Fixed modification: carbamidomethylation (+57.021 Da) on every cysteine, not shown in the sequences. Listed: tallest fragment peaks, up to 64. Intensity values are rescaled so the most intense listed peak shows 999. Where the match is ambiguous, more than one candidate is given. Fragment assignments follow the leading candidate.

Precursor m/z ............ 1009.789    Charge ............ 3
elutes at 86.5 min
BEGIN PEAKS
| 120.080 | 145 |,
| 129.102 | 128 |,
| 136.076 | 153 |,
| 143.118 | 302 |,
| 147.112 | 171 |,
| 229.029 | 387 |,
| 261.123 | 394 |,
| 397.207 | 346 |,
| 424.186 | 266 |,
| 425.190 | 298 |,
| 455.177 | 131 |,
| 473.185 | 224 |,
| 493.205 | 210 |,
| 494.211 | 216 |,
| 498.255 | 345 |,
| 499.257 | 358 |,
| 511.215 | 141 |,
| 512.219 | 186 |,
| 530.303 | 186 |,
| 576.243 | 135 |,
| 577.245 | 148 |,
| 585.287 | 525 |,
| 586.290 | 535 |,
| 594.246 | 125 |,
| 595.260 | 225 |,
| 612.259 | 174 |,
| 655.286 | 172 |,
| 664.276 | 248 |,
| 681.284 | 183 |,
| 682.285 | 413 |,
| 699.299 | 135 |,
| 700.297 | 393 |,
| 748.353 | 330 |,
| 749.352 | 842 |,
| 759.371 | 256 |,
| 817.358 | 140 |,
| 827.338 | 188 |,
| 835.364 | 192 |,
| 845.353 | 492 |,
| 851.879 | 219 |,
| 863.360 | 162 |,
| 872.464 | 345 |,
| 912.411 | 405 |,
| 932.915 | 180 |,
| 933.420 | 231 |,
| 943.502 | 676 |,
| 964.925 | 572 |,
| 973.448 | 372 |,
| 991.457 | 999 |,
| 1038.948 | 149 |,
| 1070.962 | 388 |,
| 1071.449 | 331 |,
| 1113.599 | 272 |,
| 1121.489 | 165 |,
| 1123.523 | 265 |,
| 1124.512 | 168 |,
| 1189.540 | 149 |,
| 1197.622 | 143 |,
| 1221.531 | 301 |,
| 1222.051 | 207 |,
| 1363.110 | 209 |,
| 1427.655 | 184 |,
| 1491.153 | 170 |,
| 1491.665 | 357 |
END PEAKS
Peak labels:
* 749.352 = y6
* 912.411 = y7
* 1123.523 = y9
* 851.879 = y14^2
* 964.925 = y16^2
* 1070.962 = y18^2
* 1121.489 = y19^2
* 1221.531 = y21^2
* 473.185 = b4
* 1189.540 = y21-CH4SO^2
* 455.177 = b4-H2O
* 655.286 = b6-H2O
* 424.186 = internal-YLM[+15.9949]
* 136.076 = Imm-Y
Best hit: ELDDISLTPDPEPTHEDPNYLM[+15.9949]ANER - very likely, 90%
Modified residues: oxidation on M22
Molecular formula: C128H195N33O50S
Theoretical neutral mass: 3026.3451 Da
Share of listed intensity explained: 24%
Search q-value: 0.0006
Observed mass: 3026.345 Da

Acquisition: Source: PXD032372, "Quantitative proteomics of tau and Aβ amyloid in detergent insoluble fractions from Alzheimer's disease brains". Source species: Homo sapiens. For digestion, trypsin was used. How were the spectra acquired? On Orbitrap Eclipse, using HCD.